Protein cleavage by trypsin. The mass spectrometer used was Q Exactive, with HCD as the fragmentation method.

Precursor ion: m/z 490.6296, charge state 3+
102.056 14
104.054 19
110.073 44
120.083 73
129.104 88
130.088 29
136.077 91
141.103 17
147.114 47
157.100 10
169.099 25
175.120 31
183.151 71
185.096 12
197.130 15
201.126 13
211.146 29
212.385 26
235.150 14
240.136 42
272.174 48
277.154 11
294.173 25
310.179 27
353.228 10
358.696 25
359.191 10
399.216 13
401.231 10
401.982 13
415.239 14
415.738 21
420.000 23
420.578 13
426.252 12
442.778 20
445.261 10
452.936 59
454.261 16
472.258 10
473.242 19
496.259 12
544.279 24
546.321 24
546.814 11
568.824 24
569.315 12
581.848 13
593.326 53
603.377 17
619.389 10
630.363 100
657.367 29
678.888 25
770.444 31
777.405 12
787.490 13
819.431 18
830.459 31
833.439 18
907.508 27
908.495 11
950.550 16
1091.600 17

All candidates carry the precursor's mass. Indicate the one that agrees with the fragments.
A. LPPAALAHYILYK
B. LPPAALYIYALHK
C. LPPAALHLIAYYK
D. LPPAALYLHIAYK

LPPAALHLIAYYK (C). Ion types: b and y; matched: 8 for A, 7 for B, 12 for C and 8 for D.

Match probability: 99%
Fragment matches:
110.073  immonium H
129.104  y1-H2O
130.088  y1-NH3
136.077  immonium Y
147.114  y1
183.151  a2
211.146  b2
240.136  internal-PAA
310.179  y2
420.578  y11(3+)
454.261  y7(2+)
473.242  y3
544.279  y4
546.321  y9(2+)
581.848  y10(2+)
630.363  y11(2+)
657.367  y5
678.888  y12(2+)
770.444  y6
907.508  y7